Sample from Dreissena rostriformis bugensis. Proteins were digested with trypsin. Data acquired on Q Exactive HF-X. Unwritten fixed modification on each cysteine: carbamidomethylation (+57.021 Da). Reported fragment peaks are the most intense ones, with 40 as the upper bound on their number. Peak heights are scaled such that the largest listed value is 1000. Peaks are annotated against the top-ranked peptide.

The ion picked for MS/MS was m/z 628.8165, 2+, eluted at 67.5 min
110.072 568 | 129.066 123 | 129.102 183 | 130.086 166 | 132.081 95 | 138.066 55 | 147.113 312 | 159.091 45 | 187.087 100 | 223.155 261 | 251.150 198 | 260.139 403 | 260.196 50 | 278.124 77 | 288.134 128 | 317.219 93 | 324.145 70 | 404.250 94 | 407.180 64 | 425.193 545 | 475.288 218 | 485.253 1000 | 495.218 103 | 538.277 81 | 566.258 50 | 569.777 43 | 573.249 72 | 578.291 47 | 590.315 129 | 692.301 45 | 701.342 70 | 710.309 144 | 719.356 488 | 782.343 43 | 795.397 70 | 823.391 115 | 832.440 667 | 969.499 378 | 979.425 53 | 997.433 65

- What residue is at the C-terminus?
  The residue is lysine (K).

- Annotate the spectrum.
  {"110.072": "imm. H", "129.102": "y1-H2O", "130.086": "y1-NH3", "147.113": "y1", "159.091": "imm. W", "223.155": "int HI-CO", "251.150": "int HI", "260.139": "a2", "260.196": "y2", "288.134": "b2", "317.219": "y3", "324.145": "int WH", "404.250": "y4", "407.180": "b3-H2O", "425.193": "b3", "475.288": "y5", "485.253": "y9++", "495.218": "int HIED", "538.277": "b4", "569.777": "y10-NH3++", "578.291": "y10++", "590.315": "y6", "701.342": "y7-H2O", "719.356": "y7", "782.343": "b6", "832.440": "y8", "969.499": "y9", "979.425": "b9-H2O", "997.433": "b9"}

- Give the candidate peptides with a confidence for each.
  TWHIEDASGIK
Posterior probability: 0.99